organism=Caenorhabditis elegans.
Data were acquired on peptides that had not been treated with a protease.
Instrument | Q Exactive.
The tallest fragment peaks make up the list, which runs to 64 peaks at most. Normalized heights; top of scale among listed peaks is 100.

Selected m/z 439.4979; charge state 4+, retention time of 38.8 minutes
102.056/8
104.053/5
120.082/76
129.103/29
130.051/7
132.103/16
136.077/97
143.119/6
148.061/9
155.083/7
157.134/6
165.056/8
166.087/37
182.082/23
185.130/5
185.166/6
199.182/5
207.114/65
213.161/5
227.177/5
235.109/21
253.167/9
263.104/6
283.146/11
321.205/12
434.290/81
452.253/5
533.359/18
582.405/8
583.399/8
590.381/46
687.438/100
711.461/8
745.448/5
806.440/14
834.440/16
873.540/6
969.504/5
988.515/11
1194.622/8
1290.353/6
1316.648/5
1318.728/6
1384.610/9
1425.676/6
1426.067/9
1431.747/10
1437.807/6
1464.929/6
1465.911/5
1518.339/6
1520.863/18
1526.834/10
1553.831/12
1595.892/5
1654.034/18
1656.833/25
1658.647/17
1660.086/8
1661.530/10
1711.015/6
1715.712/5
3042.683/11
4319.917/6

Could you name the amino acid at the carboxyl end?
Phenylalanine (F)

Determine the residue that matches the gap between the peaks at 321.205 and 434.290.
For a gap of 113.085, the match is leucine or isoleucine (L/I), with residue mass 113.084.

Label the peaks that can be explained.
m/z 102.056: imm(E)
m/z 120.082: imm(F)
m/z 136.077: imm(Y)
m/z 155.083: internal-PG
m/z 185.166: internal-VL-CO
m/z 207.114: a2+
m/z 213.161: internal-VL
m/z 235.109: b2+
m/z 263.104: internal-FD
m/z 321.205: y2+
m/z 434.290: y3+
m/z 533.359: y4+
m/z 590.381: y5+
m/z 687.438: y6+
m/z 873.540: y8+
m/z 1520.863: y13+

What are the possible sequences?
AYFDEKKSVPGVLRF-(amid) 99%